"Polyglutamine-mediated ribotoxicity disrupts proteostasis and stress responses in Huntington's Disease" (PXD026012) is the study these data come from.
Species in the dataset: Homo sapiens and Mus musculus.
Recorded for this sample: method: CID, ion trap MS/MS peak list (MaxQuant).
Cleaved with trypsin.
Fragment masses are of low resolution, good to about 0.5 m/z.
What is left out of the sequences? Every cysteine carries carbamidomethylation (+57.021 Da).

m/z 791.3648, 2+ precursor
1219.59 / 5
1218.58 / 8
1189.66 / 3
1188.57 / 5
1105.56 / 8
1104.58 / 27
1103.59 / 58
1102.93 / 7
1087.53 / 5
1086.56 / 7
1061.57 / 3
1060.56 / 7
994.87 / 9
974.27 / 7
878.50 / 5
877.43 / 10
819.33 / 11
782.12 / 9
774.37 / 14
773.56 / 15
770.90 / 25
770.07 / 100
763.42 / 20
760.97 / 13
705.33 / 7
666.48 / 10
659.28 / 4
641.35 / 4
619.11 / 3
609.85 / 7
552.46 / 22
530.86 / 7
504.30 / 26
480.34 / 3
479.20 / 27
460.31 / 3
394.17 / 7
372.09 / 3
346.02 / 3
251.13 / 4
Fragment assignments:
  394.17 y3+
  763.42 y6+
  877.43 y7+
  1103.59 y9+
  552.46 y9++
  1218.58 y10+
  609.85 y10++
  251.13 b2+
  479.20 b4+
  705.33 b6+
  819.33 b7+
  1188.57 b10+
  1086.56 y9-NH3+
  666.48 y5+ or y11++
  480.34 b4+ 13C
  878.50 y7+ 13C
  1087.53 y9-NH3+ 13C
  1104.58 y9+ 13C
  1189.66 b10+ 13C
  1219.59 y10+ 13C
Candidate peptides: {"YSLDPENPTK[Carbamyl]SCK": 0.75, "none of these": 0.25}
Neutral mass: 1580.715 Da